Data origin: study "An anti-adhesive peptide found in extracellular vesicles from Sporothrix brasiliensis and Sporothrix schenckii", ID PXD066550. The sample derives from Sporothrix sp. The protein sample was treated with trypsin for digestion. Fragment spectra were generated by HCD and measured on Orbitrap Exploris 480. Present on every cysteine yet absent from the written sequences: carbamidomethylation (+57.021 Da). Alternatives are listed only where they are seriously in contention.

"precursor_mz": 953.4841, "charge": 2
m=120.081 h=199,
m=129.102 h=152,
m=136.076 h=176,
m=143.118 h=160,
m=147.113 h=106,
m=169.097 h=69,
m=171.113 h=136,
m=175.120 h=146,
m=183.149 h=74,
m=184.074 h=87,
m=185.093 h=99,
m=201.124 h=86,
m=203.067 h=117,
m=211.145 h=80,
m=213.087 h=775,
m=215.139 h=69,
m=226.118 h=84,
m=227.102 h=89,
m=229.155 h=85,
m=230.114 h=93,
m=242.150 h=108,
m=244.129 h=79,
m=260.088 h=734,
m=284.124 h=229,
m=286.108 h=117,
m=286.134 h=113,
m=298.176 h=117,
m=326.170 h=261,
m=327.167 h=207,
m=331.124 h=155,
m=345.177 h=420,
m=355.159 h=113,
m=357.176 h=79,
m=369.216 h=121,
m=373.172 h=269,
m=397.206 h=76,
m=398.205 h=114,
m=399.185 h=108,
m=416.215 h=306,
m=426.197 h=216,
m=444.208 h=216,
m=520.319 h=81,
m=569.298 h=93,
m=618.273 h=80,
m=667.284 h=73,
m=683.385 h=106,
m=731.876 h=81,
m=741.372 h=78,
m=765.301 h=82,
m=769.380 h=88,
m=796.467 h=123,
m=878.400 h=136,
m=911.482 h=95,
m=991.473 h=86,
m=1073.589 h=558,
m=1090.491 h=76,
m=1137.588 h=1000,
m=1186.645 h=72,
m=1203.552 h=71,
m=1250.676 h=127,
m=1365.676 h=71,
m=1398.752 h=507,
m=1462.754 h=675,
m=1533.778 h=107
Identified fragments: 147.113 = y1, 520.319 = y4, 683.385 = y5, 796.467 = y6, 911.482 = y7, 1137.588 = y9, 569.298 = y9^2, 1250.676 = y10, 1365.676 = y11, 1462.754 = y12, 731.876 = y12^2, 1533.778 = y13, 203.067 = b2, 260.088 = b3, 373.172 = b4, 444.208 = b5, 769.380 = b8, 129.102 = y1-18, 1073.589 = y9-64, 1398.752 = y12-64, 355.159 = b4-18, 426.197 = b5-18, 345.177 = a4, 416.215 = a5, 242.150 = int. GLA, 284.124 = int. APD, 326.170 = int. PDI, 357.176 = int. N(+0.98)GLA, 397.206 = int. LAPD, 136.076 = imm(Y)
Proposed peptide: SN(+0.98)GLAPDIPEDLYM(+15.99)LIK, 98%
Calculated mass: 1904.9441 Da; Error: +5.0 ppm; Matched intensity: 63%; Cleavages seen: 12 of 16; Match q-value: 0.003; Precursor neutral mass: 1904.954 Da